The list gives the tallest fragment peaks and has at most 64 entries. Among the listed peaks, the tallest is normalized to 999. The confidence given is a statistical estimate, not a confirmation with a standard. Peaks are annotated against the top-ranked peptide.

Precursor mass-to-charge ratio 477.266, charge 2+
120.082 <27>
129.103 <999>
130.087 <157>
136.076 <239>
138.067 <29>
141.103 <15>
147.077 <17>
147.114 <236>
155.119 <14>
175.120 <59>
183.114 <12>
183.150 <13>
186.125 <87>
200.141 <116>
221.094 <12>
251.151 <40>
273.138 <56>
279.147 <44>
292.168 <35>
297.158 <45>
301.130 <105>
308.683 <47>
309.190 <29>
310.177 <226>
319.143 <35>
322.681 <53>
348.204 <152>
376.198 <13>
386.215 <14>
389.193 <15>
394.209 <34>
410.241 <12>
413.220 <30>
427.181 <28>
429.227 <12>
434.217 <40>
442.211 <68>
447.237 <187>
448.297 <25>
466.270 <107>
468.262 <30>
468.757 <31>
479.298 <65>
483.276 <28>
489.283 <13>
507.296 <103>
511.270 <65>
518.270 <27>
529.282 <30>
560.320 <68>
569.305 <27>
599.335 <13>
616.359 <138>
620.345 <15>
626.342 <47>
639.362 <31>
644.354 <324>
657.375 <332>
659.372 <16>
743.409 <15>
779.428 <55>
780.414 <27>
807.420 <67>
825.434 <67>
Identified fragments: 129.10 y1-H2O | 657.38 y5 | 644.35 b6 | 136.08 immonium Y | 147.11 y1 | 310.18 y2 | 447.24 y3 | 130.09 y1-NH3 | 348.20 internal PLH | 616.36 a6 | 301.13 internal HY | 507.30 b5 | 186.13 internal GK | 560.32 y4 | 807.42 b7 | 479.30 a5 | 511.27 internal PLHY | 273.14 internal HY-CO | 779.43 a7 | 322.68 b6++ | 626.34 b6-H2O | 297.16 b3 | 279.15 b3-H2O | 251.15 internal LH | 292.17 y2-H2O | 394.21 b4 | 468.76 prec-NH3++ | 468.26 prec-H2O++ | 489.28 b5-H2O | 376.20 b4-H2O | 429.23 y3-H2O
What it could be:
* (pyro)-QGKPLHYK - 99%
Mods: cyclisation to pyroglutamate on the N-terminus
Molecular formula: C45H68N12O11
Calculated mass: 952.5131 Da
Matched intensity: 79%
Bonds covered: 5 of 7
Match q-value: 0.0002
Protein: Peptidyl-prolyl cis-trans isomerase CYP19-1 (CYP19-1, Q38900)
Taxon: Arabidopsis thaliana
Observed mass: 952.517 Da

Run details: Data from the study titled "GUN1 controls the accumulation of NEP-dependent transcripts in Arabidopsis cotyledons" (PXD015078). The sample was obtained from Arabidopsis thaliana. Sample conditions: strain: Col-0; genotype: wild type; material: seedlings (cotyledons); treatment: lincomycin; time: 6 days after sowing; extract: soluble protein fraction. Proteolysis: trypsin. Acquisition instrument: Q Exactive.